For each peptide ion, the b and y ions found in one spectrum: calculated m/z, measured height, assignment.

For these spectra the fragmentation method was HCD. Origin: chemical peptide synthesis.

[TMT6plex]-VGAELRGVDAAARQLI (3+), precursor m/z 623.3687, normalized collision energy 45
[132.102,12] y1
[245.186,7] y2
[329.239,23] b1
[373.245,2] y3
[386.260,25] b2
[428.266,12] b6^2
[456.777,5] b7^2
[457.297,49] b3
[506.311,4] b8^2
[529.346,2] y4
[563.825,85] b9^2
[585.341,23] y11^2
[586.340,100] b4
[599.343,33] b10^2
[600.383,8] y5
[634.862,35] b11^2
[641.883,18] y12^2
[670.380,19] b12^2
[671.420,16] y6
[699.424,15] b5
[742.457,56] y7
[748.431,6] b13^2
[770.434,6] y15^2
[857.484,26] y8
[956.552,3] y9
[1013.574,20] y10
[1126.642,2] b9

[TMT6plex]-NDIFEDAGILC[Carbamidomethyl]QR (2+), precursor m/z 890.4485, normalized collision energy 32
[175.119,26] y1
[303.178,8] y2
[344.213,20] b1
[459.240,100] b2
[463.208,7] y3
[572.324,29] b3
[576.292,8] y4
[689.376,2] y5
[719.393,15] b4
[746.398,8] y6
[817.435,69] y7
[848.435,11] b5

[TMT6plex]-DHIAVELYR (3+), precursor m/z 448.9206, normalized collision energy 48
[175.119,23] y1
[241.632,6] b2^2
[298.174,1] b3^2
[338.182,5] y2
[345.197,100] b1
[451.266,8] y3
[482.256,58] b2
[580.309,5] y4
[595.340,2] b3
[666.377,1] b4
[679.377,4] y5
[750.414,5] y6